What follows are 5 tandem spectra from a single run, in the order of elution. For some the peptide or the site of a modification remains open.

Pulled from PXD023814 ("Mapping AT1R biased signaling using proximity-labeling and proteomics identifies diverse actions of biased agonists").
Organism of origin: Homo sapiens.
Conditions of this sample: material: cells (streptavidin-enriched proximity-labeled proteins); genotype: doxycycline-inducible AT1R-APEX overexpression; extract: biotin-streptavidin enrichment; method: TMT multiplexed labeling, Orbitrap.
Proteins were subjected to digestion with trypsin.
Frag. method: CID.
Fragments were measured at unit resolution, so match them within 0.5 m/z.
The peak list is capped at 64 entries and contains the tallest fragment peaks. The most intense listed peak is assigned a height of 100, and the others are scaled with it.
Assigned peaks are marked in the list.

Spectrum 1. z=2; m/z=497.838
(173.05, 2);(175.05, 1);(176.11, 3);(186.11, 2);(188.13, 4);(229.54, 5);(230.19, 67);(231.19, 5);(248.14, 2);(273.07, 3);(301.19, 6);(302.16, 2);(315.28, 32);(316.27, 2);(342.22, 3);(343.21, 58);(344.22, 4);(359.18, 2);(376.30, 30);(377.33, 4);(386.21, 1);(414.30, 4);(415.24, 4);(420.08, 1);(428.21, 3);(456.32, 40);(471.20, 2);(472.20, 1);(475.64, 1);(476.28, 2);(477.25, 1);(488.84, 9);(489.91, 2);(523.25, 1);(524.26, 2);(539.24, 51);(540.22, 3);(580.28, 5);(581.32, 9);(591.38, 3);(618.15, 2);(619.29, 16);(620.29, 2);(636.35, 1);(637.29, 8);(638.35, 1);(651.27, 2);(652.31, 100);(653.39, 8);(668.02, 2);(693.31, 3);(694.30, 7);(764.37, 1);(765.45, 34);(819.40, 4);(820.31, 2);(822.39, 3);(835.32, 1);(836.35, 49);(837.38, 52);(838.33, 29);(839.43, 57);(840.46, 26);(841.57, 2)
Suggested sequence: no reliable match

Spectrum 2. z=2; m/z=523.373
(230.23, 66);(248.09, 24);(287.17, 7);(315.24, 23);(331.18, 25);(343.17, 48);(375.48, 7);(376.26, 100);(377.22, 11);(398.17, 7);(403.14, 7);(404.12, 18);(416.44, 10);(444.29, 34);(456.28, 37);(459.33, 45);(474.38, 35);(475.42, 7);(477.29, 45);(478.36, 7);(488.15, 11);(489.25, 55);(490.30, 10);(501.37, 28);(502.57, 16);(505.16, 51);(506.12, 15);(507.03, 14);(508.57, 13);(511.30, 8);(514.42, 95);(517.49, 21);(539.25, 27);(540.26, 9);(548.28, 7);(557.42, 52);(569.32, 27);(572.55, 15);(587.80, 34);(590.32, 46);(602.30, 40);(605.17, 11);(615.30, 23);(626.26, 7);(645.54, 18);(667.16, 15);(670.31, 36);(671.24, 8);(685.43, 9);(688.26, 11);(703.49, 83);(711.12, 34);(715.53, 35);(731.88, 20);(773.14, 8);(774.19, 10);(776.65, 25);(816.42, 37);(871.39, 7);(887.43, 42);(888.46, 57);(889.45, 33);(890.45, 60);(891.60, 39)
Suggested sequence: unknown

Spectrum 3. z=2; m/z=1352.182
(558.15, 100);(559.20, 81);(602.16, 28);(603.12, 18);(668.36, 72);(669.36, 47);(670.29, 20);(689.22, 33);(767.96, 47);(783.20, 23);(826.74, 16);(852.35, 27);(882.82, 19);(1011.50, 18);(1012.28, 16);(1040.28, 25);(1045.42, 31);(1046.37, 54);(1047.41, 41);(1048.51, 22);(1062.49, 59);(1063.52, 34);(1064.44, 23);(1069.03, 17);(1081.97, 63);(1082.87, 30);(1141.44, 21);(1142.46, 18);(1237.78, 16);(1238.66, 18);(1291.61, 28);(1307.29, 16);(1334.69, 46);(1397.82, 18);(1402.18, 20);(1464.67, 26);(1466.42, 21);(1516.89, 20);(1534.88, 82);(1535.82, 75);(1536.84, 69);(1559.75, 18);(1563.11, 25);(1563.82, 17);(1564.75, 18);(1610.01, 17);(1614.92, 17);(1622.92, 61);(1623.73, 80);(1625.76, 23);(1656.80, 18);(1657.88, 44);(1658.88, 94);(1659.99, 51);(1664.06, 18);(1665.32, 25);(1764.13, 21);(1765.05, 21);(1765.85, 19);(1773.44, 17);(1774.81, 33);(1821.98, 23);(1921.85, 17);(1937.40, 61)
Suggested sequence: unidentified

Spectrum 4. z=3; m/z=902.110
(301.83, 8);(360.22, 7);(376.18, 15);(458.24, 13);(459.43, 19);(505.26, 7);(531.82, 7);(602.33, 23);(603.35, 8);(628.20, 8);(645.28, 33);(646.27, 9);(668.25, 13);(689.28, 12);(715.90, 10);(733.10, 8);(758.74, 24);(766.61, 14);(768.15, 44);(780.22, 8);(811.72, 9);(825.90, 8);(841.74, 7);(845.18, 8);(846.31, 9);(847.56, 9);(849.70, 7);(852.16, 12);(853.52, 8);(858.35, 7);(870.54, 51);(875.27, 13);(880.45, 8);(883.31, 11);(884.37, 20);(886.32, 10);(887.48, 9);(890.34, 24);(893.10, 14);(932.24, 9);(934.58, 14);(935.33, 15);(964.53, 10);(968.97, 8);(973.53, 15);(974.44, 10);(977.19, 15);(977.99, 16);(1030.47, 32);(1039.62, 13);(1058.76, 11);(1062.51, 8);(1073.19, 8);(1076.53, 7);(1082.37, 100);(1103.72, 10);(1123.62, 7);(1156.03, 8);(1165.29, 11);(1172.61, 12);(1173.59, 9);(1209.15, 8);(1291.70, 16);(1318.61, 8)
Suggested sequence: unidentified

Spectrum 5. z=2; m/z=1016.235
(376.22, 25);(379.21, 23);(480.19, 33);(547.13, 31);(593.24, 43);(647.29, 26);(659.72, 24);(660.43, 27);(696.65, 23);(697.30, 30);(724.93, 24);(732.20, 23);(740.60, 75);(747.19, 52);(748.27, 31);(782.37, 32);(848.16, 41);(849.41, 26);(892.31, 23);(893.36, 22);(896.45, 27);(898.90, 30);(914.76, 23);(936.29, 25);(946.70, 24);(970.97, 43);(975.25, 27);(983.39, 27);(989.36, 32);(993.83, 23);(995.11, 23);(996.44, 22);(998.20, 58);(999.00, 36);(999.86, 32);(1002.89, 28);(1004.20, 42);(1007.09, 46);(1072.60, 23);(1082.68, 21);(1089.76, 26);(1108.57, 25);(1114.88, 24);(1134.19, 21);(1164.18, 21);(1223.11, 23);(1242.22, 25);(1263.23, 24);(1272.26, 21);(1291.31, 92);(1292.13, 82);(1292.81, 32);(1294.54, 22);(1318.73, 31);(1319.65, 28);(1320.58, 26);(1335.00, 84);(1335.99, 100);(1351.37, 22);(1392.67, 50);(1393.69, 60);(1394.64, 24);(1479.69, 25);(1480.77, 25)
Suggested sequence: no peptide assigned